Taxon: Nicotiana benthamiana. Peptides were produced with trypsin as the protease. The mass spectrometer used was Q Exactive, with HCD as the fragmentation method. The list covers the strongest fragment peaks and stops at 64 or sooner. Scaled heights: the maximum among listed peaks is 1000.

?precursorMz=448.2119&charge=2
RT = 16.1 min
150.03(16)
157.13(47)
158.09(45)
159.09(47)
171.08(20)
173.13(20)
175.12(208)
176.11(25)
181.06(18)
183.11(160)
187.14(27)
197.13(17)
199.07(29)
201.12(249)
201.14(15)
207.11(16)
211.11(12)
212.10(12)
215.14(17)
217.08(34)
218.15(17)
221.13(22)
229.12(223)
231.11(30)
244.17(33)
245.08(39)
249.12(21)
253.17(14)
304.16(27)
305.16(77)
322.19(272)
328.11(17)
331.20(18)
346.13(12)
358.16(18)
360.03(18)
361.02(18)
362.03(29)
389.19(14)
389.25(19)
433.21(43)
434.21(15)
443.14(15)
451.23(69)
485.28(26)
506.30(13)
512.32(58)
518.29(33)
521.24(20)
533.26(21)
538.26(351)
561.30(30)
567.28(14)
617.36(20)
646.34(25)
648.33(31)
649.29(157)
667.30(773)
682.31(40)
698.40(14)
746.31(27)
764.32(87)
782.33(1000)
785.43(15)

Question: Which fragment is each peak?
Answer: 782.33 [y6] | 667.30 [y5] | 538.26 [y4] | 322.19 [y2] | 201.12 [a2] | 229.12 [b2] | 175.12 [y1] | 649.29 [y5-H2O] | 764.32 [y6-H2O] | 305.16 [y2-NH3] | 451.23 [y3] | 158.09 [y1-NH3] | 245.08 [int DE] | 217.08 [int ES] | 199.07 [int ES-H2O] | 521.24 [y4-NH3] | 358.16 [b3] | 328.11 [int ESE-H2O] | 434.21 [y3-NH3] | 211.11 [b2-H2O] | 346.13 [int ESE]

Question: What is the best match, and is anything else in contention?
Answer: LDESEFR (0.99)

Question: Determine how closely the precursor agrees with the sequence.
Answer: The computed m/z is 448.2114; the error is therefore +1.0 ppm.

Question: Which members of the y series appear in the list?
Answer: y1, y2, y3, y4, y5 and y6.